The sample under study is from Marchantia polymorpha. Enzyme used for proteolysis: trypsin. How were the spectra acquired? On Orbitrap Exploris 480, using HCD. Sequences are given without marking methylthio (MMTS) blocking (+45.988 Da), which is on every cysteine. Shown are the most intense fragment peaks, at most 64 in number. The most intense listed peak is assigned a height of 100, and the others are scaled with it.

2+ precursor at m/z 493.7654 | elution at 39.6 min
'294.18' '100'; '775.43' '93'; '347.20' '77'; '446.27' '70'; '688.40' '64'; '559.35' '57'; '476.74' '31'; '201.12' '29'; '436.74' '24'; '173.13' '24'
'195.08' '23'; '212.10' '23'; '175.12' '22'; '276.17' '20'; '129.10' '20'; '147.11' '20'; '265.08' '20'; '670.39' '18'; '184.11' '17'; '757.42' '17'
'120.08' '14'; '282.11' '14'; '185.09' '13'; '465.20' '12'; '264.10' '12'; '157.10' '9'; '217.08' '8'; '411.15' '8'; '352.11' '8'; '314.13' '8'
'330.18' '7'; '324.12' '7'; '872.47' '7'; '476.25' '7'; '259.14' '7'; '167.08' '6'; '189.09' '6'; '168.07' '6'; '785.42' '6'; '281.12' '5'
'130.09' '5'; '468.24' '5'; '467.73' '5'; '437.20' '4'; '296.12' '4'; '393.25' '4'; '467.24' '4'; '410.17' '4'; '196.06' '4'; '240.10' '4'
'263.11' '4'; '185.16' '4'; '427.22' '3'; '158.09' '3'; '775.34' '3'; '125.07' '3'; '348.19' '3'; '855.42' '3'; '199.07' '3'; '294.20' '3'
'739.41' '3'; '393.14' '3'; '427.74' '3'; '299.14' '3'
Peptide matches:
1. NPSELVATR | 99%
Modified residues: none | Chemical formula: C41H71N13O15 | Calculated monoisotopic mass: 985.5193 Da | Mass error: -3.0 ppm | Matched intensity: 63% | Bond coverage: 8 of 8 | Protein: Protein kinase domain-containing protein (AXG93_1847s1390, A0A176VIR0) | Residues: 117-125 | Protein's organism: Marchantia polymorpha | Measured neutral mass: 985.516 Da | Residues whose order the peaks leave open: none
Peak identities: 775.43 = y7; 347.20 = y3; 446.27 = y4; 688.40 = y6; 559.35 = y5; 436.74 = y8^2; 195.08 = b2-NH3; 212.10 = b2; 175.12 = y1; 276.17 = y2; 670.39 = y6-H2O; 184.11 = a2; 757.42 = y7-H2O; 282.11 = b3-NH3; 185.09 = internal PS; 157.10 = internal PS-CO; 217.08 = internal SE; 411.15 = b4-NH3; 314.13 = internal PSE; 330.18 = y3-NH3; 872.47 = y8; 259.14 = y2-NH3; 167.08 = internal PS-H2O; 189.09 = internal SE-CO; 281.12 = b3-H2O; 296.12 = internal PSE-H2O; 410.17 = b4-H2O; 427.22 = internal PSEL; 158.09 = y1-NH3; 199.07 = internal SE-H2O; 427.74 = y8-H2O^2; 299.14 = b3